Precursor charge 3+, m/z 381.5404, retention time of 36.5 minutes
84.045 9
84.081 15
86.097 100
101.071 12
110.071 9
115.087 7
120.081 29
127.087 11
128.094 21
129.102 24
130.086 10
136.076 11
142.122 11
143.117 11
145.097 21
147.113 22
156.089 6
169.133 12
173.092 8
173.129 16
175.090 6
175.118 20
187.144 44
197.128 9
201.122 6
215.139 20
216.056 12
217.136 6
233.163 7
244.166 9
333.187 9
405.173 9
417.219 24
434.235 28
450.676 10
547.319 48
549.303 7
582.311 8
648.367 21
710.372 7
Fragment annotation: 175.118: y1 | 582.311: y5 | 710.372: y6 | 173.092: b2 | 145.097: a2 | 84.045: immonium Q-NH3 | 86.097: immonium L/I | 101.071: immonium Q | 110.071: immonium H | 120.081: immonium F
Candidate: TAFLQGHVNR - highly likely
Elemental formula: C50H79N17O14 | Error: +0.1 ppm | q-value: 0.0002 | Stretches of unproven order: T1-A2, F3-L4, G6-N9

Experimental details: Protease for the digest: trypsin. Spectra were recorded on Q Exactive HF-X using HCD fragmentation.